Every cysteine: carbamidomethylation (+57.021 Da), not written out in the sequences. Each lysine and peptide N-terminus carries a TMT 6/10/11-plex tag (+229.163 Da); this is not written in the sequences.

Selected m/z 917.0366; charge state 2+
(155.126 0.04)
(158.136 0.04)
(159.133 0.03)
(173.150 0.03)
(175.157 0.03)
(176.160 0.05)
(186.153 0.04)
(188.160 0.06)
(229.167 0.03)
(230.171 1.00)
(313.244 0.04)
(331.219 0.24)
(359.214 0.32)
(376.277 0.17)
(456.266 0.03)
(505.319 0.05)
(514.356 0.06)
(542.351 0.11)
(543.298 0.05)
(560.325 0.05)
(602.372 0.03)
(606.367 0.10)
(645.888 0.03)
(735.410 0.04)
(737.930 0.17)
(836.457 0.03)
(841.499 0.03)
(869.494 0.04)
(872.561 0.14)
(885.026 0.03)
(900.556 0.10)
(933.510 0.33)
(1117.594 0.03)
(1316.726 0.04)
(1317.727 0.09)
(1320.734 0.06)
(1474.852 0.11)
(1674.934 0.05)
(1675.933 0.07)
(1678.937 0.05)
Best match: EPSKPTETEK (99%)
PTMs: only the fixed ones | Molecular formula: C72[13C]12H140N15[15N]3O26 | Intensity explained: 76% | Bonds covered: 9 of 9 | Protein match: Neurofilament heavy polypeptide (Nefh, P19246) | Protein positions: 999-1008 | Taxon: Mus musculus
Fragment ions: 230.171 intact tag, 331.219 a1, 359.214 b1, 376.277 y1, 456.266 b2, 505.319 y2, 542.351 int(PSK), 543.298 b3, 606.367 y3, 645.888 y7^2+, 735.410 y4, 737.930 y9^2+, 836.457 y5, 869.494 int(PSKPTE), 872.561 a4, 900.556 b4, 933.510 y6, 1474.852 y9

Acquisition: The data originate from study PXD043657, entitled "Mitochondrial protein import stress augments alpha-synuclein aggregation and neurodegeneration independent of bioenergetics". The sample originates from Mus musculus. Experimental condition: material: spinal cord, Triton X-100 insoluble fraction; extract: 0.5% Triton X-100 insoluble fraction. The proteins underwent trypsin digestion. Instrument used: Orbitrap Fusion Lumos.